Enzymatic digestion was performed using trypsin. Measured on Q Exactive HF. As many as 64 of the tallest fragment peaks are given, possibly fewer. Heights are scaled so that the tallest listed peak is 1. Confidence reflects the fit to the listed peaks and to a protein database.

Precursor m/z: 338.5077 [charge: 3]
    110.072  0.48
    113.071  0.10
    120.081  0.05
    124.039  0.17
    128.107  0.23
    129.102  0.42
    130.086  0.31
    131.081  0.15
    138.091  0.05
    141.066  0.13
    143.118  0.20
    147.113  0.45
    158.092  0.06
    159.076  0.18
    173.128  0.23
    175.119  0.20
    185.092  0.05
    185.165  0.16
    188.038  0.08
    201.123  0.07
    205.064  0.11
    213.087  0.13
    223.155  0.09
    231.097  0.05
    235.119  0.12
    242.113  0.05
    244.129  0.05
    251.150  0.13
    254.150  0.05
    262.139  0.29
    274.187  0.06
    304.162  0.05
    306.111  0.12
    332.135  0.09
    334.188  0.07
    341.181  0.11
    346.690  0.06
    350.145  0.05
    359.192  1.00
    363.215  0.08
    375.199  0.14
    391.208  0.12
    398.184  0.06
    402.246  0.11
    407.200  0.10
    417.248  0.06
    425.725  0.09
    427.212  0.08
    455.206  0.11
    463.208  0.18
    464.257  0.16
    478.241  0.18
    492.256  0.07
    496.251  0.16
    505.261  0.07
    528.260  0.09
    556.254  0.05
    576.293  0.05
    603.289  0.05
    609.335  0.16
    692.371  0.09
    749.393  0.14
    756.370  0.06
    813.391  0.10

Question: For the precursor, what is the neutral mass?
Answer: Computed: 1012.501 Da. Method: (m/z − 1.00728) × 3.

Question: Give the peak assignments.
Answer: 147.11 (y1 +K); 262.14 (y2 +D); 359.19 (y3 +P); 496.25 (y4 +H); 609.34 (y5 +L); 756.37 (y6 +M[+15.9949]); 813.39 (y7 +G); 407.20 (y7++); 201.12 (b2 +VT); 129.10 (y1-H2O); 130.09 (y1-NH3); 244.13 (y2-H2O); 341.18 (y3-H2O); 478.24 (y4-H2O); 692.37 (y6-CH4SO); 749.39 (y7-CH4SO); 375.20 (y7-CH4SO++); 173.13 (a2); 131.08 (internal-TG-CO); 141.07 (internal-TG-H2O); 159.08 (internal-TG); 185.09 (internal-PD-CO); 205.06 (internal-GM[+15.9949]); 213.09 (internal-PD); 223.16 (internal-LH-CO); 235.12 (internal-HP); 251.15 (internal-LH); 306.11 (internal-TGM[+15.9949]); 350.15 (internal-HPD); 398.18 (internal-M[+15.9949]LH); 455.21 (internal-GM[+15.9949]LH); 110.07 (immonium H)

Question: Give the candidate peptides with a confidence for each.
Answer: VTGM[+15.9949]LHPDK, 99%

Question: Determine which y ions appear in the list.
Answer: y1, y2, y3, y4, y5, y6 and y7.

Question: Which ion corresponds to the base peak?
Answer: m/z: 359.192 | Ion: y3 | Description: the last 3 residues (PDK), charge 1+

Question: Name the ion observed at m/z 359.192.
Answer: The ion observed at m/z 359.192 is y3. It represents the last 3 residues (PDK), charge 1+.

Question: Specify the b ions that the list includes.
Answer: b2.